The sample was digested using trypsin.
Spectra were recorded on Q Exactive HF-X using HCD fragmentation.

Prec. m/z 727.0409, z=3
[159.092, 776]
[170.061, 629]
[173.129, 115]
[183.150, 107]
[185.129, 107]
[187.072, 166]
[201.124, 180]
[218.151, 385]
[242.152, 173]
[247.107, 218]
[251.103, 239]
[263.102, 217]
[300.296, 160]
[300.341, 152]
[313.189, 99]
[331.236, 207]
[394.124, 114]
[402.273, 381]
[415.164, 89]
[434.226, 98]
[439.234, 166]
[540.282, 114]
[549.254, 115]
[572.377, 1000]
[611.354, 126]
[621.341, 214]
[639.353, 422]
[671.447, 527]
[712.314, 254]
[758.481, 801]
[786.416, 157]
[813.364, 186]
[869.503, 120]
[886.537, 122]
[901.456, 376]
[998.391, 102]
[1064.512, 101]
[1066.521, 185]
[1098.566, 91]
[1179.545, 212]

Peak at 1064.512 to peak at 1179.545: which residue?
gap=115.033; residue=aspartate (D); residue mass=115.027

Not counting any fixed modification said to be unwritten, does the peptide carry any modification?
The answer is no.

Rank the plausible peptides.
KYFTVFDYDNQSVGIALAK, high, 99%

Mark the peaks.
185.129 [int(IA)] | 201.124 [y2-NH3] | 218.151 [y2] | 242.152 [int(GIA)] | 263.102 [int(FD)] | 331.236 [y3] | 394.124 [int(DYD)] | 402.273 [y4] | 439.234 [b3] | 540.282 [b4] | 572.377 [y6] | 611.354 [a5] | 621.341 [b5-H2O] | 639.353 [b5] | 671.447 [y7] | 758.481 [y8] | 786.416 [b6] | 869.503 [y9-NH3] | 886.537 [y9] | 901.456 [b7] | 1064.512 [b8] | 1179.545 [b9]

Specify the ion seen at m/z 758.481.
The annotation at m/z 758.481 is y8, which stands for the last 8 residues (SVGIALAK), charge 1+.